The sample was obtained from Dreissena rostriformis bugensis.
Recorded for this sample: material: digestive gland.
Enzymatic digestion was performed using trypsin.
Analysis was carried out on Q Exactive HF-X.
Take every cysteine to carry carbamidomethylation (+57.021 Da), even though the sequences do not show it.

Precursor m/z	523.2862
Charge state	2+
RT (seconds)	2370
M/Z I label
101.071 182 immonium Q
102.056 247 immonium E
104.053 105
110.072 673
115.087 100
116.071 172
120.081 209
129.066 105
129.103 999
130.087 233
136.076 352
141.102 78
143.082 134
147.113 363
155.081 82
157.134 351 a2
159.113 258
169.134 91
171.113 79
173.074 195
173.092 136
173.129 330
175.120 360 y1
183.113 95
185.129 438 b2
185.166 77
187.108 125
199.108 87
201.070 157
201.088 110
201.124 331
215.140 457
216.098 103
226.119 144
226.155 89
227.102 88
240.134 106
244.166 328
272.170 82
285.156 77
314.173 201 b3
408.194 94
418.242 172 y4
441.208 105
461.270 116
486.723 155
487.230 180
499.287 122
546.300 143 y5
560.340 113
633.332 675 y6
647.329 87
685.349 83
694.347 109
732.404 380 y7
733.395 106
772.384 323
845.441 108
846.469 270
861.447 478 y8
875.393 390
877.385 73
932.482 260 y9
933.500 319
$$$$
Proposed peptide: LAEVSQATAR
Estimated confidence: secure
Alternative assignments: none in contention
Calculated mass: 1044.5564 Da
Protein: 14-3-3 domain-containing protein (DPMN_187485, A0A9D4I938)
Protein positions: 139-148
Measured neutral mass: 1044.558 Da